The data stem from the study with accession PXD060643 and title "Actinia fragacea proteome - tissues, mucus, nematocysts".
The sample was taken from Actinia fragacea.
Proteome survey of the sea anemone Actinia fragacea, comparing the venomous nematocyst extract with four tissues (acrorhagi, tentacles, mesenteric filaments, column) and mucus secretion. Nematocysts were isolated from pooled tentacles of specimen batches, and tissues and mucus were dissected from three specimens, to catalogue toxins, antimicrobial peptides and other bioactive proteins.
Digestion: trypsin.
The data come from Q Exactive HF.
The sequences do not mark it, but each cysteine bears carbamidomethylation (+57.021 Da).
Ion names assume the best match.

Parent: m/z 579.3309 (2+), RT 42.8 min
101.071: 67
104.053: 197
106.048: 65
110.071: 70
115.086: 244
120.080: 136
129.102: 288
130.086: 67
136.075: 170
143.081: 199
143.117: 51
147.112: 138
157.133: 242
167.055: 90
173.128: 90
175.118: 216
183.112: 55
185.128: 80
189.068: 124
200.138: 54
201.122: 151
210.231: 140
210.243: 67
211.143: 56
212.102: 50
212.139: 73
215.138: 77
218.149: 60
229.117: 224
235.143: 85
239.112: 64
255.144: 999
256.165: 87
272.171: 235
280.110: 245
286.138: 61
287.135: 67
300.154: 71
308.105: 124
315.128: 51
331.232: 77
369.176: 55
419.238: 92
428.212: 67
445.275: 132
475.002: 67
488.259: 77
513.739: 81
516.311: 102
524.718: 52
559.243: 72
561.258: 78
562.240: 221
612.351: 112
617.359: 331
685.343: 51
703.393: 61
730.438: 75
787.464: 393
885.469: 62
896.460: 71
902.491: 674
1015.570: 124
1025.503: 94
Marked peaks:
147.112: y1
218.149: y2
331.232: y3
445.275: y4
516.311: y5
617.359: y6
730.438: y7
787.464: y8
902.491: y9
1015.570: y10
143.081: b2
256.165: b3
428.212: b5
129.102: y1-H2O
130.086: y1-NH3
200.138: y2-H2O
201.122: y2-NH3
885.469: y9-NH3
115.086: a2
286.138: internal IDG
287.135: internal TAN
300.154: internal AID
Proposed peptide: AAIDGLTANLAK - firm
Calculated mass: 1156.6452 Da
Share of listed intensity explained: 40%
Cleavages seen: 10 of 11
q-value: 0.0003
Protein: Uncharacterized protein LOC116306307 (LOC116306307, A0A6P8J268)
Residues: 33-44
Order taken from the database: none